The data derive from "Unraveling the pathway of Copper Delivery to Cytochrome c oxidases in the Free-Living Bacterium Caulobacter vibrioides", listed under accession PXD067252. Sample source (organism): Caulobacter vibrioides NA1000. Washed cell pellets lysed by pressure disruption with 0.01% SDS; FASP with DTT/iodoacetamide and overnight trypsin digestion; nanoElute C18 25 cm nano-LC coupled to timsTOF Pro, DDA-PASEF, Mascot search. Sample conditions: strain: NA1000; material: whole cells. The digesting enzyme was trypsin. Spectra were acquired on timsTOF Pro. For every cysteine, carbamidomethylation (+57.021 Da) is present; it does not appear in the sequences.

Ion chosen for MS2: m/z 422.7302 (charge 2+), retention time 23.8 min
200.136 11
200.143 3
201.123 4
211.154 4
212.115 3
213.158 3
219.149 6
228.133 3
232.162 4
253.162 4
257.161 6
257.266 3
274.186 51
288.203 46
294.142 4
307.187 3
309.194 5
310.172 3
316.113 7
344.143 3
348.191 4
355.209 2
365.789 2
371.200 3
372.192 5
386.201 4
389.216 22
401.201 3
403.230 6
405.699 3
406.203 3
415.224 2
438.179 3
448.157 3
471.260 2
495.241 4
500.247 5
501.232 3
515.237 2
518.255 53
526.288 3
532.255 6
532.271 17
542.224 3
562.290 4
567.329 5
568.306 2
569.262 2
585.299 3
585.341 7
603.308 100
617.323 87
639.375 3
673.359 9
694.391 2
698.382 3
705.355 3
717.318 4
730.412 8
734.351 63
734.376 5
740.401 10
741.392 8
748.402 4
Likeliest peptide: NLVEDVR - 99%
PTMs: none
Elemental formula: C35H61N11O13
Mass error: +1.0 ppm
Matched intensity: 39%
Bonds covered: 5 of 6
Source protein: Protein translocase subunit SecD (secD, A0A0H3C9Q4)
Neutral mass: 843.446 Da
Ions assigned: 200.136: a_2, 228.133: b_2, 257.161: y_2-NH3, 274.186: y_2, 309.194: b_3-H2O, 310.172: b_3-NH3, 344.143: int. VED, 371.200: y_3-H2O, 389.216: y_3, 500.247: y_4-H2O, 501.232: y_4-NH3, 518.255: y_4, 617.323: y_5, 730.412: y_6